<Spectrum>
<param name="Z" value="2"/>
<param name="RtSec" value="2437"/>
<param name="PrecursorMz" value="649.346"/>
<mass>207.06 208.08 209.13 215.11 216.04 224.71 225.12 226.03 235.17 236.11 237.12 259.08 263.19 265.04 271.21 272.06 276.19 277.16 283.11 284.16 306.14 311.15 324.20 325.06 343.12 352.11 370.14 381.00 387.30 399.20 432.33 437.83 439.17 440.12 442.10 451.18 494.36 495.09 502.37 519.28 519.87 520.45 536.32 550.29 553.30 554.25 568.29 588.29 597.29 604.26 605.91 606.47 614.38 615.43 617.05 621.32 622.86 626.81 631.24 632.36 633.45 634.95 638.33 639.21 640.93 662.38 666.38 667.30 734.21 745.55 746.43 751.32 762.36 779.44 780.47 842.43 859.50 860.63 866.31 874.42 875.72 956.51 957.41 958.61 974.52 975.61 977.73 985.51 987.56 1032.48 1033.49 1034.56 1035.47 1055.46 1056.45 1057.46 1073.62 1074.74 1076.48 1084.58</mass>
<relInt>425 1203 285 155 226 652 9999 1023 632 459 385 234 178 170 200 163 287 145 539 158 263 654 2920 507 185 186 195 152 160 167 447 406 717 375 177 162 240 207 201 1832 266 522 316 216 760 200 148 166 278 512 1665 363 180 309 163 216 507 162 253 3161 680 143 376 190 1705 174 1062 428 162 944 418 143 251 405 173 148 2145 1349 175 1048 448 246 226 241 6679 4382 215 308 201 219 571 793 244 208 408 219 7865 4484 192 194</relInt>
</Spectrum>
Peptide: SHVDNLISGVTR, probability 99%
Modifications: none; Molecular formula: C54H92N18O19; Calculated mass: 1296.6786 Da; Matched intensity: 72%; Cleavage: one end was not made by the enzyme
Fragment assignments: 207.06 b2-H2O, 208.08 b2-NH3, 225.12 b2, 276.19 y2, 306.14 b3-H2O, 324.20 b3, 432.33 y4, 439.17 b4, 502.37 y5-NH3, 519.28 y5, 536.32 b5-NH3, 553.30 b5, 554.25 b5+i, 605.91 y11²⁺, 615.43 y6-NH3, 632.36 y6, 633.45 y6+i, 638.33 a6, 666.38 b6, 667.30 b6+i, 745.55 y7, 746.43 y7+i, 762.36 b7-NH3, 779.44 b7, 780.47 b7+i, 859.50 y8, 860.63 y8+i, 956.51 y9-H2O, 974.52 y9, 975.61 y9+i, 1073.62 y10, 1074.74 y10+i

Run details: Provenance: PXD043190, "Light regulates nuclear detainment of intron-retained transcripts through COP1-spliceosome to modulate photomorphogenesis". The sample originates from Arabidopsis thaliana. The study asks how light and the E3 ligase COP1 control intron retention and nuclear detainment of intron-retained transcripts through the spliceosome during Arabidopsis seedling photomorphogenesis. For this proteomics part, tagged dominant cop1-6 suppressor proteins (DCS1–DCS6) were immunoprecipitated from overexpression lines, and co-purified proteins were identified to define the DCS interactomes and their links to the spliceosome. Experimental condition: genotype: DCS6 overexpression (YFP tag); treatment: immunoprecipitation bait DCS6 (YFP tag). The peptides come from proteins digested with trypsin. Which instrument and fragmentation? Orbitrap Fusion and HCD. MS2 resolution: low (0.5 m/z tolerance).